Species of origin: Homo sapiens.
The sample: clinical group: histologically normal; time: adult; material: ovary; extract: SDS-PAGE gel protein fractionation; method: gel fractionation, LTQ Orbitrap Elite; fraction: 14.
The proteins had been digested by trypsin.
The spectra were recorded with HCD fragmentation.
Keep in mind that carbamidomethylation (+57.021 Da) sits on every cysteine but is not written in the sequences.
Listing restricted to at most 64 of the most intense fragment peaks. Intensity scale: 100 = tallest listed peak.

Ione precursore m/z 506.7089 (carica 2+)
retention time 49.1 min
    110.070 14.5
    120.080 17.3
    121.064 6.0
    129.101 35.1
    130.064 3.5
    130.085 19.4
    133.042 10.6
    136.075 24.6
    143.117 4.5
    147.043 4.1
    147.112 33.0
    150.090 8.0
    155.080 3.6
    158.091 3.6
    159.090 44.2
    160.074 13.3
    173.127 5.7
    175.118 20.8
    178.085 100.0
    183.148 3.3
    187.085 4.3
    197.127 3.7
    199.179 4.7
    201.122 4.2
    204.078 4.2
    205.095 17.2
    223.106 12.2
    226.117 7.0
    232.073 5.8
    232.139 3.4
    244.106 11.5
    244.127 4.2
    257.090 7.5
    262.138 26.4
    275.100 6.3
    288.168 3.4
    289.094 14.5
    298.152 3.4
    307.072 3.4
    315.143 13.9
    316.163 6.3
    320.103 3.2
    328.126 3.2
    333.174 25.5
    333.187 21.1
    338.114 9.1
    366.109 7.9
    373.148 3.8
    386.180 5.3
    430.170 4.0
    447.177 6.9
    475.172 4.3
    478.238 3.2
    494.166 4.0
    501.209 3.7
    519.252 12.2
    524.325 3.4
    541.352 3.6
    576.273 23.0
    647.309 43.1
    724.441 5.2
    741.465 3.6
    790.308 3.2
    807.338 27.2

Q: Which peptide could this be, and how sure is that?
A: (+42.01)-YCAGWADK (0.99)

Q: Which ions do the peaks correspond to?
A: 178.085 = a1; 159.090 = immonium W; 647.309 = y6; 129.101 = y1-H2O; 147.112 = y1; 807.338 = y7; 262.138 = y2; 333.174 = y3; 136.075 = immonium Y; 576.273 = y5; 130.085 = y1-NH3; 289.094 = int(CAG); 315.143 = int(AGW); 519.252 = y4; 244.106 = int(GW); 133.042 = immonium C(cam); 338.114 = a2; 366.109 = b2; 232.073 = int(CA); 386.180 = int(AGWA); 475.172 = int(CAGW); 204.078 = int(CA-CO); 244.127 = y2-H2O; 494.166 = b4; 430.170 = int(GWAD); 373.148 = int(WAD); 790.308 = y7-NH3

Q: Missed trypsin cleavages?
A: There are none.

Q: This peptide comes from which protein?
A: Aldehyde dehydrogenase 1A1 (ALDH1A1, P00352), residues 132 to 139.

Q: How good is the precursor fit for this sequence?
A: Error in ppm: -8.7 (calculated m/z 506.7133).